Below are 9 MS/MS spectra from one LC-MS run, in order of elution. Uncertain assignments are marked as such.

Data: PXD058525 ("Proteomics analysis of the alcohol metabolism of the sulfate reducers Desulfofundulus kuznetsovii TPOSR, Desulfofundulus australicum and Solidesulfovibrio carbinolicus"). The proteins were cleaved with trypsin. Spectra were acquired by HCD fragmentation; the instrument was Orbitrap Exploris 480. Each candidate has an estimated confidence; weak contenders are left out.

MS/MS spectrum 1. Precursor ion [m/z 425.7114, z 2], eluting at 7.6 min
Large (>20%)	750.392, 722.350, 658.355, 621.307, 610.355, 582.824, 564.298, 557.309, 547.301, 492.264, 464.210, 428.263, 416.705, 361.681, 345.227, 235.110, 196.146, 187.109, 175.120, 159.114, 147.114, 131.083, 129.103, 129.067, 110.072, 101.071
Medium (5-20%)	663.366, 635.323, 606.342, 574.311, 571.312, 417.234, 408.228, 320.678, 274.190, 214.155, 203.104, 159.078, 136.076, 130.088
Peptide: GATEM(ox)AVR
Conf.: 95%
Formula: C33H59N11O13S; Mass error: +8.0 ppm; Explained intensity: 43%; Backbone bonds with an ion: 6 of 7; Protein match: Probable glycine dehydrogenase (decarboxylating) subunit 1 (gcvPA, A0A4P6HZL0); Residues: 44-51; Order taken from the database: G1-A2
Identified fragments: y1+ (175.120), y2+ (274.190), y3+ (345.227), y4+ (492.264), y5+ (621.307), y6+ (722.350), y6++ (361.681), b2+ (129.067), y4-CH4SO+ (428.263), y5-CH4SO+ (557.309), y6-CH4SO+ (658.355), a2+ (101.071), p-H2O++ (416.705)

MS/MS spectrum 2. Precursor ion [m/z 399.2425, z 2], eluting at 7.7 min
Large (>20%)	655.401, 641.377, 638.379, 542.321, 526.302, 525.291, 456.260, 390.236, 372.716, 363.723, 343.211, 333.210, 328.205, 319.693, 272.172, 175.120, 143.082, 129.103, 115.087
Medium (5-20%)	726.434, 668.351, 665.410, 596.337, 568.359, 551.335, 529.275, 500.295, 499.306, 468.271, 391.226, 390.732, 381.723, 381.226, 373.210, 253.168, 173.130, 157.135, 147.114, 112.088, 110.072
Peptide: AALGGRPR
Conf.: 80%
Identified fragments: y1+ (175.120), y2+ (272.172), y5+ (542.321), y6+ (655.401), y6++ (328.205), y7+ (726.434), y7++ (363.723), b2+ (143.082), y4-NH3+ (468.271), y5-NH3+ (525.291), y6-NH3+ (638.379), y6-NH3++ (319.693), a2+ (115.087), p-H2O++ (390.236), p-NH3++ (390.732), imm. R-NH3 (112.088)

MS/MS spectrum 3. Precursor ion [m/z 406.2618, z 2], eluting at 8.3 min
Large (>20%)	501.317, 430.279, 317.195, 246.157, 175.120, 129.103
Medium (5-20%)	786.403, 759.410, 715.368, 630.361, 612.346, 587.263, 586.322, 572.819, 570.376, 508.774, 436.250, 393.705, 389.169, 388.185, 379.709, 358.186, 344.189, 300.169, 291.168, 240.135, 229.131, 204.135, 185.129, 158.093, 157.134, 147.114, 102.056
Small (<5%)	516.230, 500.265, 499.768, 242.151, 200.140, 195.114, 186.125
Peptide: IQVKPAR
Conf.: 35%
Identified fragments: y1+ (175.120), y2+ (246.157), y5+ (570.376), b2+ (242.151), y1-NH3+ (158.093), y2-NH3+ (229.131)
Probable co-eluting peptide: AKKEEEALAAR [z=3] - b2+ (200.140), y3+ (317.195), y4+ (430.279), y5+ (501.317), b5+ (586.322), y6+ (630.361), b7+ (786.403)

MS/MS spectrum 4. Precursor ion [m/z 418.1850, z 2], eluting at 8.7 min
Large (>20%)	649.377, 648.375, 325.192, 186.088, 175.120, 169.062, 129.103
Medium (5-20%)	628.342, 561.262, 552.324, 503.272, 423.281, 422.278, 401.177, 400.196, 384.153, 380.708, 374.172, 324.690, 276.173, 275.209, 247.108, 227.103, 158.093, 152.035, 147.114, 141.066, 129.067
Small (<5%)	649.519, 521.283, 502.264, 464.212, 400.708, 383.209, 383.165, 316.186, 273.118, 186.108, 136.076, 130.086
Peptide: none found

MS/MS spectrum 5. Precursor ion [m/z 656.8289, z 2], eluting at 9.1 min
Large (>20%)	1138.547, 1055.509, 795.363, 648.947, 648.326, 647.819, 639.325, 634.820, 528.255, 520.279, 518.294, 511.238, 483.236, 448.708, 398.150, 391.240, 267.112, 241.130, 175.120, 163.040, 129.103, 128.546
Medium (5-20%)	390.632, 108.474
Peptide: TRPMGHDTIER
Conf.: 80%
Identified fragments: y1+ (175.120), y4+ (518.294), y9+ (1055.509), y9++ (528.255), b7+ (795.363), b8++ (448.708), b10+ (1138.547), b2-NH3+ (241.130), p-H2O++ (647.819), p-NH3++ (648.326)

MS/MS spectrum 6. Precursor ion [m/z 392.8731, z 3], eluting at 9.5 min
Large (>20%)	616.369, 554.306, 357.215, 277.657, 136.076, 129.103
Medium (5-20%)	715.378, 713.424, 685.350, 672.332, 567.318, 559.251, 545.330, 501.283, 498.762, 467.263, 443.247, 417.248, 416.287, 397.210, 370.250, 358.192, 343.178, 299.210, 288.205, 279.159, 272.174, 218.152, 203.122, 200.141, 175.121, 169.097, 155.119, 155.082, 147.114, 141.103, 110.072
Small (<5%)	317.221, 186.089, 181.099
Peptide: YQAVAKDEPR
Conf.: 55%
Identified fragments: y1+ (175.121), y2+ (272.174), y6+ (715.378), y6++ (358.192), y8++ (443.247), y9-NH3++ (498.762), imm. Y (136.076)
Probable co-eluting peptide: APAEVVAK [z=2] - y1+ (147.114), b2+ (169.097), y2+ (218.152), y3+ (317.221), y5+ (545.330), b6+ (567.318), y6+ (616.369), y7+ (713.424)

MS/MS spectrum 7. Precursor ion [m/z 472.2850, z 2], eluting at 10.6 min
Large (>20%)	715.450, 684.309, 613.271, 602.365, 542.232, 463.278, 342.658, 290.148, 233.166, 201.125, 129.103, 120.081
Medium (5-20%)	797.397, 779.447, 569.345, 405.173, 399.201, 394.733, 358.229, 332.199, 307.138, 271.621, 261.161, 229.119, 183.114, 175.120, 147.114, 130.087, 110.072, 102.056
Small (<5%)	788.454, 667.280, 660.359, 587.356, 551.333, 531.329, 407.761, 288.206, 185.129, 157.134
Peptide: EVIARVEK
Conf.: 98%
Formula: C41H74N12O13; Mass error: +5.9 ppm; Explained intensity: 34%; Backbone bonds with an ion: 6 of 7; Protein match: ParA family protein (C3Y92_20505, A0A4P6HR68); Residues: 257-264; Order taken from the database: V6-E7
Identified fragments: y1+ (147.114), y4+ (531.329), y5+ (602.365), y6+ (715.450), y6++ (358.229), y7++ (407.761), b2+ (229.119), b5+ (569.345), y1-H2O+ (129.103), y1-NH3+ (130.087), b5-H2O+ (551.333), b7-H2O+ (779.447), a1+ (102.056), a2+ (201.125), p-H2O++ (463.278)
Probable co-eluting peptide: FLAAHDDR [z=2] - y1+ (175.120), b2+ (261.161), y2+ (290.148), b3+ (332.199), y3+ (405.173), y4+ (542.232), y5+ (613.271), y6+ (684.309), y7+ (797.397)

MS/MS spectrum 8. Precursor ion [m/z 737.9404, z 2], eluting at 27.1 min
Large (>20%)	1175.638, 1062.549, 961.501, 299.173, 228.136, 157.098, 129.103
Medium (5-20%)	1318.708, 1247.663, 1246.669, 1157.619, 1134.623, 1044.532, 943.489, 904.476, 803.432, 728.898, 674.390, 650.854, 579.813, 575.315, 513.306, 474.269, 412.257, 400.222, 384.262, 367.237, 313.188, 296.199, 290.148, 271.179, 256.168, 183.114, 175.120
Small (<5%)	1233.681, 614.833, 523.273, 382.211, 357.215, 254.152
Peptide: IKVYNIDAVAIGAK
Conf.: 60%
Identified fragments: y11+ (1134.623), y12+ (1233.681), y1-H2O+ (129.103)
Probable co-eluting peptide: GVAALTGTEVTAIDR [z=2] - b2+ (157.098), y1+ (175.120), b3+ (228.136), y2+ (290.148), b4+ (299.173), b5+ (412.257), y4+ (474.269), b6+ (513.306), y5+ (575.315), y8+ (904.476), y9+ (961.501), y10+ (1062.549), y12+ (1246.669)

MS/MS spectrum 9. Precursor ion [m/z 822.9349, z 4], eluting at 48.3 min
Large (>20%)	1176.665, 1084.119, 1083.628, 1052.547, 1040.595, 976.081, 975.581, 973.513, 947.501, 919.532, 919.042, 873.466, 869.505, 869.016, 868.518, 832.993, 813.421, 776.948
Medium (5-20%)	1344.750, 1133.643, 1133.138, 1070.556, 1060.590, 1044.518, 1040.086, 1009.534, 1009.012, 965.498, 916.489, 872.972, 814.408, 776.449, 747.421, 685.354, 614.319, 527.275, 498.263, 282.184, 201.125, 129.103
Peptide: unassigned